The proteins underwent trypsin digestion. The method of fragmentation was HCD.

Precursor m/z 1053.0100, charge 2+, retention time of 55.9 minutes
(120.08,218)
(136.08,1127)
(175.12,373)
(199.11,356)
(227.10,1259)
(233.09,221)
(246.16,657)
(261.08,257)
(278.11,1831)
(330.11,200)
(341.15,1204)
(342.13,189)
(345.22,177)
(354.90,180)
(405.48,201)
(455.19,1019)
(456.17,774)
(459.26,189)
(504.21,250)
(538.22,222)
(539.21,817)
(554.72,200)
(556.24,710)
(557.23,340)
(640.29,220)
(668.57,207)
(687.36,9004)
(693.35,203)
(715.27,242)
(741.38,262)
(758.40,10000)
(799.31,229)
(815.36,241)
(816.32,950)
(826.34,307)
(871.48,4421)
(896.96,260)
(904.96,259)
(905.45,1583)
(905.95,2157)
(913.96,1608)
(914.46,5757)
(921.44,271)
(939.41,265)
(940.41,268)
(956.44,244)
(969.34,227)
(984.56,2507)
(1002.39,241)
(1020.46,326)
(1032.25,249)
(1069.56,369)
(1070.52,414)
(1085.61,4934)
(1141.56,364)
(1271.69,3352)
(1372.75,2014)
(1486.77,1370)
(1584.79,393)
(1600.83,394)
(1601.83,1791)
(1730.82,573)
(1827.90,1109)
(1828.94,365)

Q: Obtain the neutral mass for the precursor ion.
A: Evaluating 2 × (m/z − 1.00728) gives 2104.005 Da.

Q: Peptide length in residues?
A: 18 amino acid residues.

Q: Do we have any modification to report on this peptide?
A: Yes, it bears deamidation on N5.

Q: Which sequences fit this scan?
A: YNPEN(+0.98)NTWTLIAPMNVAR (probable); YNPENN(+0.98)TWTLIAPMNVAR (unlikely)

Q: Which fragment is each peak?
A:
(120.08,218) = ?
(136.08,1127) = immonium Y
(175.12,373) = y1
(199.11,356) = internal-PE-CO
(227.10,1259) = internal-PE
(233.09,221) = ?
(246.16,657) = y2
(261.08,257) = b2-NH3
(278.11,1831) = b2
(330.11,200) = ?
(341.15,1204) = internal-NPE
(342.13,189) = internal-PEN(+0.98)
(345.22,177) = y3
(354.90,180) = ?
(405.48,201) = ?
(455.19,1019) = ?
(456.17,774) = internal-NPEN(+0.98)
(459.26,189) = y4
(504.21,250) = b4
(538.22,222) = ?
(539.21,817) = ?
(554.72,200) = ?
(556.24,710) = ?
(557.23,340) = ?
(640.29,220) = ?
(668.57,207) = ?
(687.36,9004) = y6
(693.35,203) = ?
(715.27,242) = b6-H2O
(741.38,262) = y7-NH3
(758.40,10000) = y7
(799.31,229) = ?
(815.36,241) = ?
(816.32,950) = b7-H2O
(826.34,307) = ?
(871.48,4421) = y8
(896.96,260) = ?
(904.96,259) = ?
(905.45,1583) = y16-H2O^2+
(905.95,2157) = y16-NH3^2+
(913.96,1608) = ?
(914.46,5757) = y16^2+
(921.44,271) = ?
(939.41,265) = ?
(940.41,268) = ?
(956.44,244) = ?
(969.34,227) = ?
(984.56,2507) = y9
(1002.39,241) = b8-H2O
(1020.46,326) = ?
(1032.25,249) = ?
(1069.56,369) = ?
(1070.52,414) = ?
(1085.61,4934) = y10
(1141.56,364) = ?
(1271.69,3352) = y11
(1372.75,2014) = y12
(1486.77,1370) = y13
(1584.79,393) = y14-NH3
(1600.83,394) = ?
(1601.83,1791) = y14
(1730.82,573) = ?
(1827.90,1109) = y16
(1828.94,365) = ?

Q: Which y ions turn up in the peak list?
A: y1, y2, y3, y4, y6, y7, y8, y9, y10, y11, y12, y13, y14 and y16.

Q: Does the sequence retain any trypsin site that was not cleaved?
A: There are none.

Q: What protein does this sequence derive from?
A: Influenza virus NS1A-binding protein (IVNS1ABP, Q9Y6Y0), residues 532 to 549.